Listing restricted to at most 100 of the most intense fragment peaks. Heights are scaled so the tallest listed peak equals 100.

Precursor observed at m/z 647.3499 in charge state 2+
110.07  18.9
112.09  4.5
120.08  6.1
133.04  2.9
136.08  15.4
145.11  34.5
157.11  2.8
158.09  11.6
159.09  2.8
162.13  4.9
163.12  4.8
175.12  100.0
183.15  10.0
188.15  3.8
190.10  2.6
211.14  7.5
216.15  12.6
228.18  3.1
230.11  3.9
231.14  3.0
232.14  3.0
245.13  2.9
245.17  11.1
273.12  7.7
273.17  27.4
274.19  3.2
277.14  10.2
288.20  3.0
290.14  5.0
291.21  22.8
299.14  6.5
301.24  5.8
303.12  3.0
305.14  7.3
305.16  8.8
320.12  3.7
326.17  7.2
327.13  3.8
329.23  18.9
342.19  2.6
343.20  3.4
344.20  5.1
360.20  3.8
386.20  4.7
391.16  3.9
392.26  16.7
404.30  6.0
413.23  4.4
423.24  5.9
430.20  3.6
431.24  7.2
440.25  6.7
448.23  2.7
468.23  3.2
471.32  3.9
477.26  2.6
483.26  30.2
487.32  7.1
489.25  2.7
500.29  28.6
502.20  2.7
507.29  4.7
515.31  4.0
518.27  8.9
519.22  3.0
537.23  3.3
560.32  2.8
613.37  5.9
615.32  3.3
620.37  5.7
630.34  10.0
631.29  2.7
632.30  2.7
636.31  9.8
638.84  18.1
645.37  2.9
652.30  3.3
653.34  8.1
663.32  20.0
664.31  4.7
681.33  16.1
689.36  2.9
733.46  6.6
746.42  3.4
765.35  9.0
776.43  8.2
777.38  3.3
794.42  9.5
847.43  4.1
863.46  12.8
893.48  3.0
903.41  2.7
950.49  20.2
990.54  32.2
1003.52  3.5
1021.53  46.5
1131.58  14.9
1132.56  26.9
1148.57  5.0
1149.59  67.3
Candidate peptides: {"(+144.10)-QASSYIPLDR": "secure"}
Formula: C54[13C]3H92N15[15N]O18
Calculated mass: 1292.6847 Da
Error: +0.5 ppm
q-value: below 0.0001
Protein match: Large ribosomal subunit protein mL62 (Mrpl58, Q8R035)
Position in protein: 67-76
Observed mass: 1292.685 Da
Residues whose order the peaks leave open: P7-L8
Annotation:
y1 175.12
y2 290.14
y4 500.29
y5 613.37
y6 776.43
y7 863.46
y8 950.49
y9 1021.53
b1 273.17
b2 344.20
b3 431.24
b4 518.27
b5 681.33
b6 794.42
y1-H2O 157.11
y1-NH3 158.09
y2-NH3 273.12
y3-NH3 386.20
y4-NH3 483.26
y9-H2O 1003.52
b3-H2O 413.23
b5-H2O 663.32
b5-NH3 664.31
a1 245.17
a5 653.34
precursor-NH3^2 638.84
int(IP-CO) 183.15
int(IP) 211.14
int(PLD) 326.17
imm R-NH3 112.09
imm Y 136.08
cleaved tag 145.11

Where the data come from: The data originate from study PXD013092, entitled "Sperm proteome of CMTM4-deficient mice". The sample comes from Mus musculus. Experimental condition: material: sperm; itraq mix: Cmtm4 knockout and wild type. The digestion used trypsin. Instrument | Q Exactive.